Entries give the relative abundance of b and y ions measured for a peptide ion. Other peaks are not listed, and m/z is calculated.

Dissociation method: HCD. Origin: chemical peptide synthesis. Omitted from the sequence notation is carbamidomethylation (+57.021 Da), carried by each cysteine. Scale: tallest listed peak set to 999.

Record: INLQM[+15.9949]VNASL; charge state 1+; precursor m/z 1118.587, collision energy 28
228.134 360 "b2", 341.218 240 "b3", 404.214 80 "y4", 469.277 430 "b4", 616.312 879 "b5",
650.318 280 "y6", 715.381 759 "b6", 778.376 190 "y7", 829.424 380 "b7", 891.460 100 "y8",
900.461 999 "b8", 987.493 210 "b9", 1005.503 30 "y9"

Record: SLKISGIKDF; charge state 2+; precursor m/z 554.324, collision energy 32
166.086 320 "y1", 201.123 210 "b2", 281.113 400 "y2", 329.218 220 "b3", 409.208 789 "y3",
442.302 589 "b4", 454.266 669 "y8++", 471.785 430 "b9++", 510.808 80 "y9++", 522.292 60 "y4",
529.334 140 "b5", 579.314 210 "y5", 586.356 240 "b6", 666.346 999 "y6", 699.440 310 "b7",
779.430 809 "y7", 827.535 110 "b8", 907.525 559 "y8", 942.562 40 "b9"

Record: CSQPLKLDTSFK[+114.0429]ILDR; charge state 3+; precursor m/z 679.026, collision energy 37
175.119 909 "y1", 248.070 250 "b2", 290.146 290 "y2", 376.129 290 "b3", 403.230 559 "y3",
516.314 999 "y4", 586.265 90 "b5", 725.407 170 "y11++", 758.452 589 "y5", 827.444 100 "b7",
830.475 130 "y13++", 894.504 110 "y14++", 905.520 440 "y6", 942.471 140 "b8", 992.552 330 "y7",
1093.600 370 "y8", 1208.627 539 "y9", 1321.711 430 "y10", 1449.806 100 "y11"

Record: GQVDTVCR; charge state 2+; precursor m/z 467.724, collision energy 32
175.119 150 "y1", 186.087 999 "b2", 268.136 20 "y4++", 285.156 40 "b3", 335.150 170 "y2",
434.218 170 "y3", 535.266 579 "y4", 650.293 929 "y5", 749.361 859 "y6"

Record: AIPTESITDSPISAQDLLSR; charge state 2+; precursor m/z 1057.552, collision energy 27
175.119 30 "y1", 185.128 20 "b2", 262.151 80 "y2", 375.235 60 "y3", 488.319 50 "y4",
512.271 40 "b5", 599.304 80 "b6", 603.346 50 "y5", 712.388 50 "b7", 731.405 60 "y6",
802.442 70 "y7", 866.442 10 "y16++", 889.474 160 "y8", 928.462 30 "b9", 965.492 999 "y18++",
1002.558 20 "y9", 1015.494 50 "b10", 1022.034 10 "y19++", 1099.611 380 "y10", 1186.643 230 "y11",
1225.631 10 "b12", 1301.670 160 "y12", 1402.717 370 "y13", 1515.801 60 "y14", 1602.833 90 "y15",
1731.876 20 "y16", 1929.976 20 "y18"

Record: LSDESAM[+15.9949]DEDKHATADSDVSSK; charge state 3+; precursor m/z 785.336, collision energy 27
147.113 109 "y1", 201.123 375 "b2", 234.145 156 "y2", 316.150 187 "b3", 321.177 172 "y3",
420.245 421 "y4", 445.193 172 "b4", 532.225 78 "b5", 559.260 312 "y11++", 622.304 265 "y6",
623.307 484 "y12++", 680.821 78 "y13++", 687.778 203 "b12++", 723.296 500 "b13++", 737.331 140 "y7",
745.342 156 "y14++", 750.297 94 "b7", 773.820 187 "b14++", 802.855 281 "y15++", 808.368 219 "y8",
866.852 125 "b16++", 876.373 437 "y16++", 909.416 640 "y9", 911.892 702 "y17++", 955.408 999 "y18++",
967.881 484 "b18++", 980.453 390 "y10", 1017.416 140 "b19++", 1019.929 312 "y19++", 1060.932 62 "b20++",
1077.442 874 "y20++", 1109.394 125 "b10", 1117.512 125 "y11", 1120.958 671 "y21++"

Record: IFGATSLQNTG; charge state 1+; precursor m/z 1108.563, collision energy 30
261.160 369 "b2", 291.130 500 "y3", 318.181 999 "b3", 389.218 934 "b4", 419.188 630 "y4",
490.266 456 "b5", 532.273 695 "y5", 577.298 934 "b6", 818.441 652 "b8"

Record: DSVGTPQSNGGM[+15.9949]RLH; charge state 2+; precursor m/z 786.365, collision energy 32
156.077 370 "y1", 203.066 120 "b2", 269.161 40 "y2", 302.135 100 "b3", 359.156 180 "b4",
460.204 130 "b5", 556.767 999 "y10++", 572.297 30 "y4", 607.291 130 "y11++", 635.802 130 "y12++",
685.336 90 "y13++", 686.340 90 "y6", 728.852 80 "y14++", 800.383 120 "y7", 887.415 250 "y8",
1015.474 80 "y9", 1112.527 669 "y10", 1270.596 110 "y12"

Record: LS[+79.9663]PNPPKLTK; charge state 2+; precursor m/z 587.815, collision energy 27
147.113 150 "y1", 248.160 120 "y2", 281.090 230 "b2", 342.226 40 "y6++", 361.245 70 "y3",
399.248 30 "y7++", 447.774 859 "y8++", 492.185 80 "b4", 531.273 310 "y9++", 586.392 80 "y5",
683.445 999 "y6", 797.488 220 "y7", 894.541 350 "y8"

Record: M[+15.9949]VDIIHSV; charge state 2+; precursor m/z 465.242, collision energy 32
118.086 70 "y1", 205.118 320 "y2", 247.111 210 "b2", 342.177 999 "y3", 362.138 210 "b3",
363.186 30 "b6++", 406.702 20 "b7++", 455.261 280 "y4", 475.222 110 "b4", 568.345 130 "y5",
588.306 170 "b5", 683.372 509 "y6", 725.365 10 "b6", 782.441 90 "y7"

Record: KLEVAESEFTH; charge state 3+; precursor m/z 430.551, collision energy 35
156.077 999 "y1", 242.186 30 "b2", 257.124 250 "y2", 371.229 90 "b3", 404.193 170 "y3",
470.297 180 "b4", 533.235 50 "y4", 541.334 120 "b5", 620.267 80 "y5", 670.377 30 "b6",
749.310 10 "y6"